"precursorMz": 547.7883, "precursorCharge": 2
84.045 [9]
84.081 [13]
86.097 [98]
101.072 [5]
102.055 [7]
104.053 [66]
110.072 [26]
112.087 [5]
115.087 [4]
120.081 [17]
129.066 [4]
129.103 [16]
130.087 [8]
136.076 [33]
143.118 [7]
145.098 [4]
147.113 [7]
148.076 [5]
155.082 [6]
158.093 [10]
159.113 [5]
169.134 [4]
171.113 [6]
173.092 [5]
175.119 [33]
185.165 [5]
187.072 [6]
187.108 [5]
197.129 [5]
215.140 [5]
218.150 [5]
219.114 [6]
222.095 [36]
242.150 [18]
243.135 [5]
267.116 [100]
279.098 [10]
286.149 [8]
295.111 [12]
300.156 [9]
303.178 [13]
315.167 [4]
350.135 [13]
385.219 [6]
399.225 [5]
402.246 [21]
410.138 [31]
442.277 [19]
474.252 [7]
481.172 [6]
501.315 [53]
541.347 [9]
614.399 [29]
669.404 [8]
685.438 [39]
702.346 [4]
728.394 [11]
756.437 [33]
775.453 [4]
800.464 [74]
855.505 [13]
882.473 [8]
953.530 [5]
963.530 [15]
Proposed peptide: MYDAIVVGAR
Assignment confidence: near certain
Next best: none close
Mods: none | Chemical formula: C48H79N13O14S | Intensity explained: 66% | Neutral mass: 1093.562 Da | Residues whose order the peaks leave open: G8-A9
Interpreted peaks: 86.097 (immonium L/I) | 101.072 (internal GA-CO) | 104.053 (immonium M) | 112.087 (immonium R-NH3) | 129.066 (internal GA) | 136.076 (immonium Y) | 158.093 (y1-NH3) | 175.119 (y1) | 187.072 (internal DA) | 267.116 (a2) | 279.098 (internal YD) | 286.149 (y3-NH3) | 295.111 (b2) | 300.156 (internal DAI) | 303.178 (y3) | 350.135 (internal YDA) | 385.219 (y4-NH3) | 399.225 (internal DAIV) | 402.246 (y4) | 410.138 (b3) | 481.172 (b4) | 501.315 (y5) | 614.399 (y6) | 685.438 (y7) | 800.464 (y8) | 963.530 (y9)

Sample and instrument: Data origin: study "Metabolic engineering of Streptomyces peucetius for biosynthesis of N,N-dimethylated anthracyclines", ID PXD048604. In terms of species, the sample is from Streptomyces peucetius subsp. caesius. The proteins had been digested by trypsin. The fragmentation method was HCD, and the measurements were made on Q Exactive HF.